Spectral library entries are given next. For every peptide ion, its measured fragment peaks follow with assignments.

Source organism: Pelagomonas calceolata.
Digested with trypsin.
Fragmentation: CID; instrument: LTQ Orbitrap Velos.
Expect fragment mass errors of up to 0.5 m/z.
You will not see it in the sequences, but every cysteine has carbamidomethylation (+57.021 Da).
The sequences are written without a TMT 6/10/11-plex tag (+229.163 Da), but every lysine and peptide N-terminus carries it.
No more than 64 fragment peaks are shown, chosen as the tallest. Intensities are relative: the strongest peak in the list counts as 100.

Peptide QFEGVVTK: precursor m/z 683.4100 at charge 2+
<pre>
230.15 (36)
330.37 (31) a1
358.21 (67) b1
376.26 (55) y1
390.25 (50)
425.56 (12)
447.29 (24)
477.32 (79) y2 or a2
478.39 (19)
505.43 (30) b2
543.32 (16)
549.19 (12)
562.39 (22)
576.41 (82) y3
577.40 (21) y3+i
578.52 (25)
582.34 (15)
586.72 (14)
587.54 (13)
588.62 (15)
590.33 (18)
603.18 (14)
604.31 (16)
606.70 (17)
615.45 (12)
622.36 (17)
623.18 (14)
625.90 (32)
634.37 (97) b3
635.42 (26) b3+i
640.33 (49)
641.51 (13)
648.22 (23)
651.44 (87)
652.49 (19)
655.61 (23)
691.53 (27) b4
693.54 (17)
719.47 (13)
732.56 (100) y5
733.53 (31) y5+i
762.49 (25) a5
763.56 (14)
779.49 (12)
790.49 (59) b5
791.68 (20) b5+i
803.45 (12)
844.00 (13)
861.58 (41) y6
862.53 (17) y6+i
887.54 (13)
889.51 (37) b6
890.56 (23) b6+i
944.94 (14)
946.74 (15)
990.80 (19)
1008.77 (62) y7
1009.68 (39) y7+i
1173.60 (22)
1207.75 (40)
1208.74 (85)
1209.72 (45)
1210.75 (36)
1211.95 (34)
</pre>
Reliability: 99%

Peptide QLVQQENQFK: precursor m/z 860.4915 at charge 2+
<pre>
330.20 (30) a1
358.18 (85) b1
359.18 (20) b1+i
376.24 (43) y1
443.24 (21) a2
470.30 (11)
471.29 (100) b2
472.39 (23) b2+i
523.38 (36) y2
542.35 (17) a3
570.36 (76) b3
571.36 (29) b3+i
634.35 (13) y3-NH3
651.41 (20) y3
698.49 (62) b4
699.47 (20) b4+i
716.45 (13)
722.37 (11)
748.39 (10) y4-NH3
757.20 (9)
765.46 (59) y4
766.50 (23) y4+i
782.21 (17)
798.35 (11)
826.52 (36) b5
827.48 (11) b5+i
829.31 (11)
894.47 (45) y5
895.49 (21) y5+i
955.60 (42) b6
956.66 (17) b6+i
1004.58 (12) y6-H2O
1005.65 (17)
1022.57 (53) y6
1023.67 (17) y6+i
1069.70 (17) b7
1132.62 (20) y7-H2O
1133.61 (55) y7-NH3
1134.58 (20) y7-NH3+i
1150.63 (73) y7
1151.63 (49) y7+i
1197.62 (30) b8
1198.66 (15) b8+i
1249.64 (45) y8
1250.60 (30) y8+i
1344.70 (26) b9
1345.75 (17)
1347.02 (12)
1362.83 (60) y9
1363.75 (31) y9+i
1364.87 (10)
1490.86 (15)
1491.96 (12)
1544.89 (10)
1545.88 (18)
1546.78 (14)
1547.84 (12)
1548.84 (10)
1561.81 (19)
1562.86 (53)
1563.87 (51)
1564.85 (48)
1565.88 (23)
1566.83 (18)
</pre>
Reliability: 99%